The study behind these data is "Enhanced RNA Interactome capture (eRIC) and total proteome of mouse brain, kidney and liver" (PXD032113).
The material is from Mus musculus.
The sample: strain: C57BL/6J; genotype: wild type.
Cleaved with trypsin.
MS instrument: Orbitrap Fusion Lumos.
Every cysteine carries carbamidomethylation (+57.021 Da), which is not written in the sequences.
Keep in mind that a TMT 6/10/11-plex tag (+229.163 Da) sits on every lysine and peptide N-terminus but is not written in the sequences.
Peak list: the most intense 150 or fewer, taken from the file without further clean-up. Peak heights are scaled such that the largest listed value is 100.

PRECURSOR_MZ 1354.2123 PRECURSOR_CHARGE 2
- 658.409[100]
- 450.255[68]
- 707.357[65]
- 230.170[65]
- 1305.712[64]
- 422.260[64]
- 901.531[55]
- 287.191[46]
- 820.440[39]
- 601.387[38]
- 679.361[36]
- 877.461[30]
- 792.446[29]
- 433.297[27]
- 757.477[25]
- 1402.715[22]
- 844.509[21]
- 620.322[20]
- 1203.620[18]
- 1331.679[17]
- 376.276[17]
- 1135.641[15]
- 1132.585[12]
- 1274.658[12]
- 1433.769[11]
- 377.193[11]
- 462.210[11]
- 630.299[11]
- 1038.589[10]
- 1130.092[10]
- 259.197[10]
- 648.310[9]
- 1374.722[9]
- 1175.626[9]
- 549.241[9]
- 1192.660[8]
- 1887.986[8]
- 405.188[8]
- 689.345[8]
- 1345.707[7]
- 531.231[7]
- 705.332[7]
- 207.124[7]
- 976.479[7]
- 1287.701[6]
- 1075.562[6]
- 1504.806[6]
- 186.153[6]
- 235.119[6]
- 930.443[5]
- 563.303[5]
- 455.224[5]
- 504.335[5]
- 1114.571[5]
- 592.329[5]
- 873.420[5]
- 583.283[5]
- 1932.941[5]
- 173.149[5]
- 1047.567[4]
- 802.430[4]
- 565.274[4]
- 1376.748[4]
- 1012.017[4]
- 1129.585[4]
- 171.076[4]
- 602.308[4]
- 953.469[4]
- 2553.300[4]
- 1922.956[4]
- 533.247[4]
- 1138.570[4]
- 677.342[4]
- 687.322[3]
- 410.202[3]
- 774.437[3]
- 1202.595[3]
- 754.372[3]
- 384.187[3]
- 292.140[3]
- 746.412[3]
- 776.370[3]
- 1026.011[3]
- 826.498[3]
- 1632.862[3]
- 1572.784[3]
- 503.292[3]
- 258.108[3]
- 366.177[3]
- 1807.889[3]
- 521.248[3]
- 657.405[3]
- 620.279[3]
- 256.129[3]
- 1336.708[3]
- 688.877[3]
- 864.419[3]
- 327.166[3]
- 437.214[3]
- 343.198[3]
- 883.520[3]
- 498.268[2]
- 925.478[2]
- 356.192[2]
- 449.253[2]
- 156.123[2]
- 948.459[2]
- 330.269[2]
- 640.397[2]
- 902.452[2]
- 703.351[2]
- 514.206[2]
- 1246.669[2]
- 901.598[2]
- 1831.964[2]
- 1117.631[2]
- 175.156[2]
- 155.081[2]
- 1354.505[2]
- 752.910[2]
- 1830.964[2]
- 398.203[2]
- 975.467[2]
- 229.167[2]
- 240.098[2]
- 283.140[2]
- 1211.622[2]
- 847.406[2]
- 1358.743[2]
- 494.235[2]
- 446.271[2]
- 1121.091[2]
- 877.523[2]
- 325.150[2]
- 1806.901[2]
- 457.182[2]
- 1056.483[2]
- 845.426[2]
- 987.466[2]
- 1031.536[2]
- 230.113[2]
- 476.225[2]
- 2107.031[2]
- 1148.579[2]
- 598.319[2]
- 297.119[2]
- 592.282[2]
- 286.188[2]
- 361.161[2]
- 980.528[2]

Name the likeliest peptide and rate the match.
GYP[Oxidation]GSIGPTGAAGAP[Oxidation]GPHGSVGPAGK
Reliability: 90%

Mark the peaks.
658.409 y5 | 450.255 b2 | 707.357 b5 | 230.170 cleaved tag | 1305.712 y12 | 422.260 a2 | 901.531 y8 | 287.191 b1 | 820.440 b6 | 601.387 y4 | 679.361 a5 | 877.461 b7 | 792.446 a6 | 433.297 y2 | 757.477 y6 | 1402.715 b14 | 844.509 y7 | 620.322 b4 | 1203.620 b11 | 1331.679 b13 | 376.276 y1 | 1135.641 y10 | 1132.585 b10 | 1274.658 b12 | 1433.769 y14 | 462.210 internal P[Oxidation]GPHG | 1038.589 y9 | 1130.092 y24++ 13C | 259.197 a1 | 1374.722 a14 | 1175.626 y11-NH3 | 549.241 internal P[Oxidation]GPHGS | 1192.660 y11 | 1887.986 y20 | 405.188 internal P[Oxidation]GPH | 689.345 b5-H2O | 1345.707 p-NH3++ | 207.124 internal PH-CO | 1287.701 y12-H2O | 1075.562 b9 | 1504.806 y15 | 235.119 internal PH | 563.303 b3 | 455.224 internal PTGAAG | 504.335 y3 | 1114.571 b10-H2O | 592.329 a4 | 1932.941 b20-H2O | 1047.567 a9 | 802.430 b6-H2O | 1376.748 y13 | 1129.585 y24++ | 171.076 internal P[Oxidation]G | 602.308 b4-H2O | 292.140 internal GPH | 826.498 y7-H2O | 1632.862 y17 | 1572.784 b16 | 258.108 internal P[Oxidation]GS | 1807.889 b18 13C | 256.129 internal GPT | 688.877 y13++ | 327.166 internal PTGA | 883.520 y8-H2O | 1246.669 a12 | 1831.964 y19 13C | 1117.631 y10-H2O | 155.081 internal GP | 752.910 y15++ | 1830.964 y19 | 398.203 internal PTGAA | 240.098 internal P[Oxidation]GS-H2O | 283.140 internal GPAG | 1358.743 y13-H2O | 1806.901 b18 | 230.113 internal TGA | 2107.031 b22

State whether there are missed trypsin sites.
No site was missed.

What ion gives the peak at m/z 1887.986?
The ion y20 gives the peak at m/z 1887.986; it corresponds to the last 20 residues (GPTGAAGAPGPHGSVGPAGK), charge 1+.